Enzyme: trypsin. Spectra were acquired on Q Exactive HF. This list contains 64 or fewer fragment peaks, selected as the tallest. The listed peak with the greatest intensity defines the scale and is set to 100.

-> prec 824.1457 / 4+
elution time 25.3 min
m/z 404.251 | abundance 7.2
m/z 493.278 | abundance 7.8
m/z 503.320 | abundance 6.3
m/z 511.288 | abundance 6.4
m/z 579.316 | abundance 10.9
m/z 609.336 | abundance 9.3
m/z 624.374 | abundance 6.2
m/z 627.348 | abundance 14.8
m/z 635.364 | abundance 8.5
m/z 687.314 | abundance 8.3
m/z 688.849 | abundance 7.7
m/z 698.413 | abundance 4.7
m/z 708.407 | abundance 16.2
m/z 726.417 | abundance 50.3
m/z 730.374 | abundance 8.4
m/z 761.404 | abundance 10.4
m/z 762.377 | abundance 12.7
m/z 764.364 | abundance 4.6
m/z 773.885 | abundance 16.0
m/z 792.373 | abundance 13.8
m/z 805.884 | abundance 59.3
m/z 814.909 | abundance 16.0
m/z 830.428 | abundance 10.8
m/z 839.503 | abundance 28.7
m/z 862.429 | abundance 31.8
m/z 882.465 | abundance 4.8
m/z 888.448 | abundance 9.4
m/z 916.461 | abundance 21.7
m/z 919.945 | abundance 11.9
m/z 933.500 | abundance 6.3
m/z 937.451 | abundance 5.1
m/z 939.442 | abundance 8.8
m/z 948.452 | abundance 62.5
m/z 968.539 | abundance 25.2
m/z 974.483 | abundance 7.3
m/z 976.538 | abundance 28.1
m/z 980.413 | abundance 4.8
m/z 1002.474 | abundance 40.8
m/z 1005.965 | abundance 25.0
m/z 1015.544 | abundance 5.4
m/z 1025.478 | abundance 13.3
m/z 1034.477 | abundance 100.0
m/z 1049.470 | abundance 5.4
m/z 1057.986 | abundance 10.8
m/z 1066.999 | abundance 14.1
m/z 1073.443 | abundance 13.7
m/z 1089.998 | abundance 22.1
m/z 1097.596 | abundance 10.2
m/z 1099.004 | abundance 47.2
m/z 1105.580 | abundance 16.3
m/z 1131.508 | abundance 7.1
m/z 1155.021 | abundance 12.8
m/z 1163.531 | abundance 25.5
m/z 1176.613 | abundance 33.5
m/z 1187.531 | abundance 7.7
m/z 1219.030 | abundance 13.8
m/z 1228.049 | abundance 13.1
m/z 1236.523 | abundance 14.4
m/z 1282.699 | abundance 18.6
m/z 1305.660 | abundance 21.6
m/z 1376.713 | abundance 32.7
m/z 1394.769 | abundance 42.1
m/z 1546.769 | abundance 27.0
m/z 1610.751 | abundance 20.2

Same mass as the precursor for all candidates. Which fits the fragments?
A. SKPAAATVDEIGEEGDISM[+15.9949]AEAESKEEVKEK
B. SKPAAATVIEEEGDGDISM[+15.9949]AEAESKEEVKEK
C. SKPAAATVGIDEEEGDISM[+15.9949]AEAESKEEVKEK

Candidate B: SKPAAATVIEEEGDGDISM[+15.9949]AEAESKEEVKEK.

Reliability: 0.99
Identified fragments: 1034.48 -> y19(2+), 948.45 -> y17(2+), 805.88 -> y14(2+), 726.42 -> b8, 1099.00 -> y20(2+), 1002.47 -> y19-CH4SO(2+), 1176.61 -> y10, 1376.71 -> y12, 862.43 -> y15(2+), 839.50 -> b9, 976.54 -> y8, 1546.77 -> y14-CH4SO, 1163.53 -> y21(2+), 968.54 -> b10, 1005.97 -> y18(2+), 1090.00 -> y20-H2O(2+), 1305.66 -> y11, 1610.75 -> y14, 1105.58 -> y9, 708.41 -> b8-H2O, 773.89 -> y14-CH4SO(2+), 627.35 -> b7, 1067.00 -> y20-CH4SO(2+), 1219.03 -> y22-H2O(2+), 1025.48 -> y19-H2O(2+), 1228.05 -> y22(2+), 1155.02 -> y21-NH3(2+), 762.38 -> y13(2+), 919.95 -> y16(2+), 830.43 -> y15-CH4SO(2+), 761.40 -> y6, 1097.60 -> b11, 609.34 -> b7-H2O, 939.44 -> y17-H2O(2+), 730.37 -> y13-CH4SO(2+), 688.85 -> y12(2+), 404.25 -> y3, 511.29 -> internal-PAAATV, 503.32 -> y4